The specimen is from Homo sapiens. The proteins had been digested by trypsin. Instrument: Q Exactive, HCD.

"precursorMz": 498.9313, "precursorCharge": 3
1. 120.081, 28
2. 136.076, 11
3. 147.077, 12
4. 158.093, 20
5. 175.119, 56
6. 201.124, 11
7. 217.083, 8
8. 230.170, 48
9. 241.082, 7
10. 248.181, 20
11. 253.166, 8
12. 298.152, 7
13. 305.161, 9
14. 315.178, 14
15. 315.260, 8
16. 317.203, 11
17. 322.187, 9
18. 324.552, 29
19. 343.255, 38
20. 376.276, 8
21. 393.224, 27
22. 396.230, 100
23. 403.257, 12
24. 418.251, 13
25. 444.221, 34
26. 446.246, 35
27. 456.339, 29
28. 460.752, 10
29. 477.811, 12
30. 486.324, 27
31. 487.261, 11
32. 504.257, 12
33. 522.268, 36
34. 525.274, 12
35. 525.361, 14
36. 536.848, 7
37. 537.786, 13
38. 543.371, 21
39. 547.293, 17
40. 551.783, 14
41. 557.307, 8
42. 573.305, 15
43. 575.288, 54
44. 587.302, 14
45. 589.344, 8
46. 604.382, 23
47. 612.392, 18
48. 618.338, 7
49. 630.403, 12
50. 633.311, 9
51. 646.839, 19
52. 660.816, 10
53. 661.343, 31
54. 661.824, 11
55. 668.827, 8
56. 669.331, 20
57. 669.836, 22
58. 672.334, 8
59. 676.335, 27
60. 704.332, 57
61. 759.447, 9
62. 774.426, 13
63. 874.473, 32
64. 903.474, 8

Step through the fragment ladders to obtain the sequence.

A neutral mass of 1493.772 Da follows from the precursor at m/z 498.9313 with charge 3+.

The y ions, taken from the C-terminus, build up from water plus a proton (19.018):
y1 175.119: +156.101 = R
y2 322.187: +147.068 = F
y3 393.224: +71.037 = A
y4 522.268: +129.044 = E
Intact peptide (MH+) less the final y ion: 972.51 = an unresolved gap

b-ion series, N-terminus onward, starting at 1.007 (a proton):
b1 317.203: +316.196 = S with the terminal +229.16
b2 446.246: +129.043 = E
b3 575.288: +129.042 = E
b4 704.332: +129.044 = E

Across the two ladders, b 704.332 to the complement of y 522.268: 269.19 = a gap, perhaps L/I + R

Partial sequence: [+229.1629]-SEEE[269.19]EAFR.

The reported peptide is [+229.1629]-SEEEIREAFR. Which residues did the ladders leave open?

Gap 269.19 -> IR (269.185)
The peptide's calculated mass is 1493.768 Da.

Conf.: near certain, 99%
Peak annotations:
120.081,immonium F
158.093,y1-NH3
175.119,y1
230.170,whole tag
305.161,y2-NH3
317.203,b1
322.187,y2
393.224,y3
396.230,y6²⁺
418.251,a2
446.246,b2
460.752,y7²⁺
487.261,b6²⁺
504.257,y4-H2O
522.268,y4
525.274,y8²⁺
547.293,a3
551.783,b7²⁺
575.288,b3
587.302,b8²⁺
661.343,y5-NH3
676.335,a4
704.332,b4
774.426,y6-NH3
903.474,y7-NH3